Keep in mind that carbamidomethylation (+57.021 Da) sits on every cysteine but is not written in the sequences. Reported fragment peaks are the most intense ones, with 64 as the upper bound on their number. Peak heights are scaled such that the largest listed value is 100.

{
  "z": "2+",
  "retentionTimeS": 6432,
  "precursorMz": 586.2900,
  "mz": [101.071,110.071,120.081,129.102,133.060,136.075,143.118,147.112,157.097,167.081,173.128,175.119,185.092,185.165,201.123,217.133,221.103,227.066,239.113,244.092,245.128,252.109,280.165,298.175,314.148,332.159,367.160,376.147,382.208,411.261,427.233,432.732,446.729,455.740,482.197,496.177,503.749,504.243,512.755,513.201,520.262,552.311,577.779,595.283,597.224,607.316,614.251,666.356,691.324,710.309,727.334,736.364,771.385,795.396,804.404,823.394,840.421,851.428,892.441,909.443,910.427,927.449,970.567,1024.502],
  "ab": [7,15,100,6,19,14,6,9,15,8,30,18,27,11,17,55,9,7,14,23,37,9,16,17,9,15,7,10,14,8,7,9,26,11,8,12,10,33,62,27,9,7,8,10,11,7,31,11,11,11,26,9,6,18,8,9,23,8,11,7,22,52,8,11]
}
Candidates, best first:
1. FPSLLTHNEN [99%]
Mass error: -1.3 ppm
Share of listed intensity explained: 77%
Bonds covered: 9 of 9
Source protein: Large ribosomal subunit protein uL1 (RPL10A, P62906)
Residues: 134-143
Precursor neutral mass: 1170.565 Da
Order not shown by the fragments: none
What each peak is:
133.06	y1
376.15	y3
513.20	y4
614.25	y5
727.33	y6
840.42	y7
927.45	y8
1024.50	y9
512.76	y9^2
245.13	b2
332.16	b3
455.74	b8^2
520.26	b9^2
244.09	y2-H2O
496.18	y4-NH3
597.22	y5-NH3
710.31	y6-NH3
823.39	y7-NH3
909.44	y8-H2O
910.43	y8-NH3
503.75	y9-H2O^2
504.24	y9-NH3^2
314.15	b3-H2O
427.23	b4-H2O
217.13	a2
577.78	parent-NH3^2
157.10	int(PS-CO)
167.08	int(PS-H2O)
173.13	int(SL-CO)
185.09	int(PS)
201.12	int(SL)
221.10	int(TH-H2O)
239.11	int(TH)
252.11	int(HN)
280.17	int(PSL-H2O)
298.18	int(PSL)
411.26	int(PSLL)
482.20	int(THNE)
110.07	imm H
120.08	imm F

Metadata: The origin of the sample is Homo sapiens. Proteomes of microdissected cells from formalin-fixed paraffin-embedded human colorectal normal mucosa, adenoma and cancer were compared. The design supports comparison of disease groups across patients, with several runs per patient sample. Sample details: material: colorectal tissue, microdissected cells (FFPE); clinical group: normal mucosa. Fragmentation | HCD.